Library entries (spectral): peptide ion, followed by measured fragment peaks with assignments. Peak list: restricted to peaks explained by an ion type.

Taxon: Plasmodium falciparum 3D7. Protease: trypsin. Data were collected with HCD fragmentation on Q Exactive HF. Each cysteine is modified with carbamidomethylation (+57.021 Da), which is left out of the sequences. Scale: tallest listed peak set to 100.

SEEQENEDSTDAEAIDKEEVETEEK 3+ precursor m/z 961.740
199.07 13 b2-H2O
213.09 8 int. ET-H2O
217.08 100 b2
226.08 12 int. EN-H2O
231.10 8 int. ET
240.10 56 int. EQ-H2O
241.08 36 int. EE-H2O
244.09 18 int. EN
258.11 42 int. EQ
258.14 26 y2-H2O
259.09 11 int. EE
276.16 31 y2
328.11 11 b3-H2O
346.12 33 b3
369.14 12 int. EEQ-H2O
387.15 12 int. EEQ
405.20 14 y3
456.17 8 b4-H2O
474.18 10 b4
506.24 32 y4
585.21 9 b5-H2O
603.22 11 b5
635.29 38 y5
710.34 11 y12^2+
734.36 27 y6
774.85 8 y13^2+
810.39 13 y14^2+
845.40 9 y7-H2O
863.40 29 y7
867.89 11 y15^2+
868.39 17 y15^2+ M+1
918.43 20 y16^2+
992.44 26 y8
1019.46 30 y18^2+
1074.96 11 y19-H2O^2+
1083.97 19 y19^2+
1120.54 32 y9
1132.48 10 y20-NH3^2+
1141.00 22 y20^2+
1196.50 11 y21-H2O^2+
1205.50 16 y21^2+
1235.56 61 y10
1261.02 10 y22-NH3^2+
1348.64 31 y11
1419.68 36 y12
1548.73 19 y13
1619.75 14 y14
1734.77 11 y15
Certainty: 0.99

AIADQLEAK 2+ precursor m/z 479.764
84.05 7 immonium E-H2O
84.08 16 immonium K-NH3
86.10 100 immonium L/I
88.04 7 immonium D
101.07 11 immonium Q
102.06 5 immonium E
129.10 18 y1-H2O
130.09 7 y1-NH3
147.11 13 y1
157.13 94 a2
185.13 21 b2
200.14 3 y2-H2O
201.12 4 y2-NH3
218.15 12 y2
315.13 16 int. ADQ
329.18 7 y3-H2O
347.19 6 y3
357.17 3 int. DQL
428.21 5 int. IADQ
460.28 6 y4
571.31 4 y5-NH3
588.33 6 y5
703.36 6 y6
774.40 25 y7
Certainty: 0.99

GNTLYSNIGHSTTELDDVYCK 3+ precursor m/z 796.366
172.07 69 b2
187.14 35 int. TL-CO
195.09 13 int. GH
197.13 15 int. TL-H2O
202.08 15 int. SN
215.14 15 int. TL
245.12 14 a3
255.11 87 b3-H2O
273.12 80 b3
289.13 11 y2-H2O
290.12 12 y2-NH3
307.14 100 y2
324.10 13 int. YC
347.14 9 int. YSN-H2O
365.15 23 int. YSN
368.19 23 b4-H2O
470.21 77 y3
569.28 34 y4
684.30 34 y5
734.33 13 y12^2+
762.84 11 y13^2+
799.33 30 y6
912.41 28 y7
1001.45 25 y17^2+
1041.46 14 y8
1142.51 19 y9
1243.55 24 y10
1330.59 43 y11
1524.67 32 y13
Certainty: 0.99